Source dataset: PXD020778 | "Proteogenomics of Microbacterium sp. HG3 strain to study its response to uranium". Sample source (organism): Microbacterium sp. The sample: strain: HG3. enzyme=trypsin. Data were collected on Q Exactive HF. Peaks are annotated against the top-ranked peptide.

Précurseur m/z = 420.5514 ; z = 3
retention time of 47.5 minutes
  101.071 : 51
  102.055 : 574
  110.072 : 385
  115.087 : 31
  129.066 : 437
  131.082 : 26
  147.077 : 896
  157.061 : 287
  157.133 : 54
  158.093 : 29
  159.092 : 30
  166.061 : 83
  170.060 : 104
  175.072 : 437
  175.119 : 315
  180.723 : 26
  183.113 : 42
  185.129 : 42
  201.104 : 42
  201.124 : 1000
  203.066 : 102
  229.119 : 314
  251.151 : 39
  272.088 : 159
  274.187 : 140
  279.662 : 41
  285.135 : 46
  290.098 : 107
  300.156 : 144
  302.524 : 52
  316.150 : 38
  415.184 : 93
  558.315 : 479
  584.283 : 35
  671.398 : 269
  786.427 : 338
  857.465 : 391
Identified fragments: 201.124 [internal DL-CO]; 147.077 [a2]; 558.315 [y4]; 175.072 [b2]; 857.465 [y7]; 110.072 [imm. H]; 786.427 [y6]; 175.119 [y1]; 229.119 [internal DL]; 157.061 [b2-H2O]; 671.398 [y5]; 272.088 [b3-H2O]; 300.156 [internal DLA]; 274.187 [y2]; 290.098 [b3]; 203.066 [internal SD]; 415.184 [internal DLAD]; 157.133 [internal LA-CO]; 285.135 [internal HF]; 185.129 [internal LA]; 279.662 [y4²⁺]; 251.151 [internal IH]; 316.150 [internal SDL]; 158.093 [y1-NH3]
Putative peptide: SSDLADIHFVR, confident
Modifications: none
Formula: C55H86N16O18
Calculated monoisotopic mass: 1258.6306 Da
Mass error: +1.4 ppm
Backbone bonds with an ion: 8 of 10